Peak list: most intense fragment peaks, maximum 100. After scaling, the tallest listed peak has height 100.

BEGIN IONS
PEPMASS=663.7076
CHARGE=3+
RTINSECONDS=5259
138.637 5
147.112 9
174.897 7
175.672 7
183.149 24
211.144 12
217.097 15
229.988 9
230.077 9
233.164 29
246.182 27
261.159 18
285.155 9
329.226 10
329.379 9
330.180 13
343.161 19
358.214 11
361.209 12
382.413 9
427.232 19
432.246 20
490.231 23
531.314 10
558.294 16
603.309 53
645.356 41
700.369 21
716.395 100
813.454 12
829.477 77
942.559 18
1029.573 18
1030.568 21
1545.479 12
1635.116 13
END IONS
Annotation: y1 (147.112), LP-CO internal (183.149), LP internal (211.144), DN internal (230.077), a2 (233.164), y2 (246.182), b2 (261.159), ANV internal (285.155), IDN internal (343.161), PIF internal (358.214), y3 (361.209), y4 (432.246), b4 (490.231), y5 (531.314), b5 (603.309), y6 (645.356), b6 (700.369), y7 (716.395), b7 (813.454), y8 (829.477), y9 (942.559)
Peptide matches:
1. FIDNLPIFSLLANVADVK	confident
Mods: none
Error: +1.4 ppm
Cleavages seen: 14 of 17
Source protein: O-acetylhomoserine aminocarboxypropyltransferase/cysteine synthase (HMP0721_1186, E6MGQ3)
Order taken from the database: F1-I2, D3-N4, F8-S9

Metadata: Organisms in this study: Anaerostipes caccae and Pseudoramibacter alactolyticus. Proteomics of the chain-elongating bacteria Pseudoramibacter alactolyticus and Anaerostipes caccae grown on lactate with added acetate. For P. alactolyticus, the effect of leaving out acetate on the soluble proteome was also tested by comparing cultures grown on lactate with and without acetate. Conditions of this sample: material: cells; time: mid-exponential phase. The digestion used trypsin. Fragmentation was carried out by HCD, with Q Exactive as the instrument.